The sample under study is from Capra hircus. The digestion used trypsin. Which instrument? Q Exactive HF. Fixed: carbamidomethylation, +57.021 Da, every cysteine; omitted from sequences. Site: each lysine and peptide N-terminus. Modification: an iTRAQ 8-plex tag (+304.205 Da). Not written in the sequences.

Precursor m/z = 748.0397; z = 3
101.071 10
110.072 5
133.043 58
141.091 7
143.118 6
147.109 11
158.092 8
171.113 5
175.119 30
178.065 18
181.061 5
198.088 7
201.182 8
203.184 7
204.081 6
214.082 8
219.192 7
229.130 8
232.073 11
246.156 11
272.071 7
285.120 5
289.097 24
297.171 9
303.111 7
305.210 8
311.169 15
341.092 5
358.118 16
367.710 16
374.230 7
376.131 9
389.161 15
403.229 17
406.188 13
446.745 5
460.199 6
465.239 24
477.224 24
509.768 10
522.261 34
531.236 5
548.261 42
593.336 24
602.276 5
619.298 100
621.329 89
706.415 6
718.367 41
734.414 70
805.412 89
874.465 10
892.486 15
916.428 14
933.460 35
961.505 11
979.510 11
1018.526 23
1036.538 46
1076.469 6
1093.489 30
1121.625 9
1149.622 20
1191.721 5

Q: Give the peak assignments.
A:
ion	m/z
y1 +R	175.119
y2 +A	246.156
y3 +C	406.188
y4 +A	477.224
y5 +A	548.261
y6 +A	619.298
y7 +V	718.367
y9 +QS	933.460
y10 +C	1093.489
b1 +C	465.239
b2 +G	522.261
b3 +V	621.329
b4 +L	734.414
b6 +AS	892.486
b7 +S	979.510
b8 +G	1036.538
b9 +L	1149.622
y1-NH3	158.092
y2-NH3	229.130
y3-NH3	389.161
y4-NH3	460.199
y5-NH3	531.236
y6-NH3	602.276
y9-NH3	916.428
y10-NH3	1076.469
b7-H2O	961.505
b8-H2O	1018.526
a3	593.336
a9	1121.625
int(GL-CO)	143.118
int(GL)	171.113
int(AC-CO)	204.081
int(AC)	232.073
int(CQ)	289.097
int(AAC)	303.111
int(CQS-H2O)	358.118
int(CQS)	376.131
immonium Q	101.071
immonium C(cam)	133.043
cleaved tag	305.210

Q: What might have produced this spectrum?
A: CGVLASSGLCQSVAAACAR, 0.99

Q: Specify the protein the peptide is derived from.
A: Microfibril associated protein 2 (MFAP2, A0A452F4U8), residues 162 to 180.

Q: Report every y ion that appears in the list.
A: y1, y2, y3, y4, y5, y6, y7, y9 and y10.